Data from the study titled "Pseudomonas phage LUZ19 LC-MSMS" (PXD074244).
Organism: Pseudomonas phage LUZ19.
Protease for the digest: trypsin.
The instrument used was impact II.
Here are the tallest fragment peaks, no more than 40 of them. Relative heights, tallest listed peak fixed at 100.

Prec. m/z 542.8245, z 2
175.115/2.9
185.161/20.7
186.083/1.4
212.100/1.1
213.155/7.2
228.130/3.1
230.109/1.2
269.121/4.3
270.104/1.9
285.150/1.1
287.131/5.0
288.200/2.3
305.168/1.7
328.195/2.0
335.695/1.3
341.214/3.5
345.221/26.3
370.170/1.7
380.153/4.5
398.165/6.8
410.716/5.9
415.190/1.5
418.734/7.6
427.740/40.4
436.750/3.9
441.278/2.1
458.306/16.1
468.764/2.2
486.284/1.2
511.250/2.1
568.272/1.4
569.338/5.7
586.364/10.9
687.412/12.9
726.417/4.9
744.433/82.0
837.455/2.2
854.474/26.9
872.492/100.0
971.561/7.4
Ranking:
* LVQGTQLGLR (confidence 99%)
PTMs: none | Formula: C47H85N15O14 | Calculated monoisotopic mass: 1083.6400 Da | Precursor error: -5.2 ppm | Intensity explained: 80% | Bond coverage: 8 of 9 | Protein's organism: Pseudomonas phage
Annotated peaks: 288.200 y2, 328.195 y3-NH3, 335.695 y6-NH3^2, 341.214 b3, 345.221 y3, 415.190 QGTQ internal, 427.740 y8-H2O^2, 436.750 y8^2, 441.278 y4-NH3, 458.306 y4, 486.284 y9^2, 569.338 y5-NH3, 586.364 y5, 687.412 y6, 726.417 y7-H2O, 744.433 y7, 854.474 y8-H2O, 872.492 y8, 971.561 y9